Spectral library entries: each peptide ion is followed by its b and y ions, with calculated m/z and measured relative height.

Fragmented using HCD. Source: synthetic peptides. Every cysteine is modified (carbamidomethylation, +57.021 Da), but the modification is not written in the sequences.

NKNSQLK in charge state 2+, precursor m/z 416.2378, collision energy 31
589.330	999 "y5"
147.113	609 "y1"
359.216	370 "y6^2"
475.287	330 "y4"
260.197	260 "y2"
717.425	160 "y6"
243.145	110 "b2"
357.188	70 "b3"
685.363	60 "b6"
444.220	40 "b4"

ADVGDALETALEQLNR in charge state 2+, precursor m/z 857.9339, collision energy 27
1073.559	999 "y9"
944.516	789 "y8"
1186.643	539 "y10"
843.468	460 "y7"
772.431	430 "y6"
659.347	410 "y5"
529.225	320 "b6"
642.309	290 "b7"
530.305	270 "y4"
1257.680	230 "y11"
1429.728	190 "y13"
289.162	180 "y2"
458.188	180 "b5"
771.352	170 "b8"
402.246	160 "y3"
1056.521	110 "b11"
1372.707	110 "y12"
343.161	100 "b4"
286.140	80 "b3"
175.119	70 "y1"
764.902	70 "y14^2"
872.400	70 "b9"
943.437	70 "b10"
187.071	40 "b2"
1185.563	30 "b12"
715.368	20 "y13^2"
1313.622	20 "b13"
1426.706	10 "b14"
1528.797	10 "y14"

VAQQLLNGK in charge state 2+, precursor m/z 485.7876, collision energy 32
147.113	999 "y1"
318.177	749 "y3"
431.261	599 "y4"
544.345	589 "y5"
171.113	509 "b2"
672.404	509 "y6"
204.134	480 "y2"
871.500	370 "y8"
800.462	310 "y7"
299.171	170 "b3"
427.230	60 "b4"
400.735	40 "y7^2"
216.134	20 "y4^2"

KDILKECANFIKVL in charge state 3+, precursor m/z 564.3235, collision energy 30
231.170	999 "y2"
666.853	912 "b11^2"
610.311	869 "b10^2"
781.934	739 "y13^2"
359.265	565 "y3"
730.900	565 "b12^2"
470.297	521 "b4"
132.102	391 "y1"
244.129	348 "b2"
357.213	348 "b3"
667.879	304 "y11^2"
536.776	261 "b9^2"
724.421	261 "y12^2"
611.337	217 "y10^2"
1332.698	217 "b11"
472.349	174 "y4"
619.418	174 "y5"
733.461	174 "y6"
780.434	174 "b13^2"
1219.614	174 "b10"
479.755	130 "b8^2"
598.392	130 "b5"
444.236	87 "b7^2"
727.435	87 "b6"
804.498	87 "y7"
964.528	87 "y8"
1072.546	87 "b9"
1221.666	87 "y10"
1093.571	43 "y9"

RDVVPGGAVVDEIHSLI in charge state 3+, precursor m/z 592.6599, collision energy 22
752.405	999 "b8"
925.499	579 "y8"
826.430	500 "y7"
426.240	480 "b9^2"
822.939	480 "b16^2"
851.473	440 "b9"
376.706	340 "b8^2"
766.397	340 "b15^2"
132.102	270 "y1"
470.272	230 "b4"
463.253	220 "y8^2"
475.775	200 "b10^2"
681.368	190 "b7"
512.787	100 "y9^2"
469.277	90 "y4"
341.188	80 "b7^2"
711.404	80 "y6"
722.881	80 "b14^2"
582.361	70 "y5"
653.854	70 "y13^2"
654.351	60 "b13^2"
1024.567	60 "y9"
597.809	40 "b12^2"
312.677	20 "b6^2"
533.288	20 "b11^2"
624.346	20 "b6"
245.186	10 "y2"
950.542	10 "b10"

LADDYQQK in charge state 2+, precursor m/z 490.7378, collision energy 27
796.347	999 "y6"
867.384	589 "y7"
185.128	380 "b2"
681.320	140 "y5"
566.293	130 "y4"
275.171	60 "y2"
300.155	50 "b3"
147.113	30 "y1"
403.230	30 "y3"
415.182	20 "b4"
434.196	20 "y7^2"

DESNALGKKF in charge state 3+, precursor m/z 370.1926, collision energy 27
432.751	999 "y8^2"
479.298	559 "y4"
294.181	350 "y2"
245.077	320 "b2"
389.235	300 "y7^2"
592.382	250 "y5"
166.086	230 "y1"
663.419	230 "y6"
240.152	200 "y4^2"
332.213	180 "y6^2"
296.694	110 "y5^2"
517.189	90 "b5"
422.276	60 "y3"
497.272	60 "y9^2"
446.152	30 "b4"
777.462	30 "y7"
332.109	20 "b3"

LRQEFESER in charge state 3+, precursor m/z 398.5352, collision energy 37
391.194	999 "y3"
527.294	909 "b4"
175.119	809 "y1"
520.236	659 "y4"
270.192	460 "b2"
398.251	370 "b3"
304.162	160 "y2"
674.362	90 "b5"
667.305	80 "y5"
199.629	30 "b3^2"
264.150	30 "b4^2"
540.757	30 "y8^2"
196.100	10 "y3^2"
803.405	10 "b6"

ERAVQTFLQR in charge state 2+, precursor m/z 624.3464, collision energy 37
175.119	999 "y1"
559.825	899 "y9^2"
286.151	569 "b2"
962.542	549 "y8"
792.436	470 "y6"
664.378	370 "y5"
832.431	340 "b7"
685.363	280 "b6"
891.505	250 "y7"
945.515	250 "b8"
563.330	190 "y4"
584.315	160 "b5"
303.178	150 "y2"
1073.574	140 "b9"
416.262	130 "y3"
456.257	100 "b4"
343.185	90 "b6^2"
357.188	70 "b3"
292.661	30 "b5^2"
416.719	20 "b7^2"

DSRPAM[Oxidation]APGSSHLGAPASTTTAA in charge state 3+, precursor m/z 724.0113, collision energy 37
726.338	999 "b15^2"
690.820	549 "b14^2"
810.383	350 "b17^2"
605.767	280 "b12^2"
662.309	210 "b13^2"
161.092	180 "y2"
745.330	160 "b7"
359.167	110 "b3"
1073.468	110 "b11"
337.650	90 "b6^2"
674.293	70 "b6"
853.899	70 "b18^2"
373.169	60 "b7^2"
527.257	60 "b5"
774.865	60 "b16^2"
1210.527	50 "b12"
262.140	40 "y3"
986.436	40 "b10"
822.388	30 "y18^2"
636.315	20 "y14^2"
713.352	20 "y16^2"
904.423	20 "b19^2"
1323.611	20 "b13"
1451.670	20 "b15"
363.187	10 "y4"

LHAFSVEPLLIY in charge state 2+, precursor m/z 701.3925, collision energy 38
784.399	999 "b7"
994.536	360 "b9"
322.187	320 "b3"
655.356	280 "b6"
251.150	270 "b2"
295.165	190 "y2"
469.256	160 "b4"
182.081	140 "y1"
556.288	140 "b5"
441.229	110 "b8^2"
1107.620	110 "b10"
881.452	100 "b8"
392.703	40 "b7^2"

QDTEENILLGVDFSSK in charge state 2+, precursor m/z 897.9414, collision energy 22
739.362	999 "y7"
965.530	729 "y9"
852.446	579 "y8"
583.272	440 "y5"
830.353	220 "b7"
1056.521	200 "b9"
1192.657	180 "y11"
943.437	170 "b8"
1078.614	120 "y10"
1321.700	120 "y12"
244.093	110 "b2"
321.177	110 "y3"
468.245	110 "y4"
682.341	100 "y6"
474.183	90 "b4"
1212.611	90 "b11"
1551.790	90 "y14"
603.226	80 "b5"
717.269	80 "b6"
234.145	60 "y2"
1450.742	60 "y13"
345.140	50 "b3"
147.113	30 "y1"
776.399	30 "y14^2"
1113.542	30 "b10"
1327.638	30 "b12"
1474.706	20 "b13"
1666.817	20 "y15"
833.912	10 "y15^2"

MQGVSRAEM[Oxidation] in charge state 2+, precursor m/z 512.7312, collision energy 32
765.356	999 "y7"
166.053	270 "y1"
609.266	260 "y5"
260.106	230 "b2"
893.415	120 "y8"
317.128	100 "b3"
708.334	90 "y6"
859.409	50 "b8"
522.234	30 "y4"
659.329	20 "b6"
730.366	10 "b7"

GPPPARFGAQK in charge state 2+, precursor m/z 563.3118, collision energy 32
971.542	999 "y9"
874.489	490 "y8"
155.081	450 "b2"
486.275	200 "y9^2"
979.511	90 "b10"
252.134	80 "b3"
534.801	70 "y10^2"
147.113	60 "y1"
851.452	50 "b9"
437.748	20 "y8^2"
550.298	20 "y5"
777.437	20 "y7"
576.325	10 "b6"